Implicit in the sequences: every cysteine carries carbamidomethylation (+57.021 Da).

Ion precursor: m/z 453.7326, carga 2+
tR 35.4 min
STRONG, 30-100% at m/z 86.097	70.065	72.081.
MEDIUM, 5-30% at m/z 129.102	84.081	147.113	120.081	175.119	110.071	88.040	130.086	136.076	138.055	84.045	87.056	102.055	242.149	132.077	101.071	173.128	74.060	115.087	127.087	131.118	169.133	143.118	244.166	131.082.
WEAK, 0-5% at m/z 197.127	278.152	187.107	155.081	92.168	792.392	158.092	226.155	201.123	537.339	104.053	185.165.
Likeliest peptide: NCIQLMK (prob. 0.85)
PTMs: only the fixed ones
Monoisotopic mass: 905.4463 Da
Mass error: +4.8 ppm
Intensity explained: 41%
Backbone bonds with an ion: 2 of 6
Organism: Mus musculus
Order not shown by the fragments: N1-L5
Annotated peaks: 147.11 = y1, 278.15 = y2, 129.10 = y1-18, 130.09 = y1-17, 87.06 = a1, 84.05 = immonium Q-17, 84.08 = immonium K-17, 86.10 = immonium L/I, 101.07 = immonium Q, 104.05 = immonium M

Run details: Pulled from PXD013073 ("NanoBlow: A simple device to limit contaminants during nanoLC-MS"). Sample origin: Mus musculus. Sample details: material: brain tryptic digest; dose: 100 ng peptide injected. The proteins had been digested by trypsin. Setup: Q Exactive, HCD.